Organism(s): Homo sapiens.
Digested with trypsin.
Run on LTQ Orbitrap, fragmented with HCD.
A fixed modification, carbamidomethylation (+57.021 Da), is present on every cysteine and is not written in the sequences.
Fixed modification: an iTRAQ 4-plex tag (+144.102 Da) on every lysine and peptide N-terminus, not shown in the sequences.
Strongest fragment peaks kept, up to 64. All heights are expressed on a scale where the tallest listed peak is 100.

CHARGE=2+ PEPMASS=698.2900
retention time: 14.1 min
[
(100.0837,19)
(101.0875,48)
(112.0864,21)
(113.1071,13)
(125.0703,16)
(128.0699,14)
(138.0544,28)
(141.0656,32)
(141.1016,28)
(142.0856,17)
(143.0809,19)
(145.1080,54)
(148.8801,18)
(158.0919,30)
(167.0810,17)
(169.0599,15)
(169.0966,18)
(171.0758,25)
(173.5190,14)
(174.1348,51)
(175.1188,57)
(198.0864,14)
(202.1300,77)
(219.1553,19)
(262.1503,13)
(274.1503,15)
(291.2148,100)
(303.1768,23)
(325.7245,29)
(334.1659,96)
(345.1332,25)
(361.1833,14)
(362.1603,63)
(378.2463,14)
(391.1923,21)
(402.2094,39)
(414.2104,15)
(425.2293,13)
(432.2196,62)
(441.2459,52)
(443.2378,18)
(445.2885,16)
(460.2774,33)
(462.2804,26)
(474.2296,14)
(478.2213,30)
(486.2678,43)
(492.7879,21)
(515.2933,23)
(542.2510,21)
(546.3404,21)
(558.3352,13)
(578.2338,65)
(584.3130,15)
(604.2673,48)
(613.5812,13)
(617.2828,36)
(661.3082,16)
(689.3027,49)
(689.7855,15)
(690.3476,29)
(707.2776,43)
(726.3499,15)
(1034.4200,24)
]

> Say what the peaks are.
175.1188 is y1, 361.1833 is y3, 578.2338 is y5, 707.2776 is y6, 1034.4200 is y9, 202.1300 is b1, 362.1603 is b2, 689.3027 is b5, 158.0919 is y1-NH3, 345.1332 is y6-H2O²⁺, 542.2510 is b4-H2O, 174.1348 is a1, 334.1659 is a2, 661.3082 is a5, 112.0864 is Imm-R-NH3, 145.1080 is cleaved tag

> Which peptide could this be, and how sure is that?
GCPTEEGCGER [confident, 99%]

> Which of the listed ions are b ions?
b1, b2 and b5.

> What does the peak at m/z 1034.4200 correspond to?
The peak at m/z 1034.4200 is y9: the last 9 residues (PTEEGCGER), charge 1+.

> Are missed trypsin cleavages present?
Missed cleavages: none.

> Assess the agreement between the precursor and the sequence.
From the calculated m/z, 698.2911, an error of -1.6 ppm follows.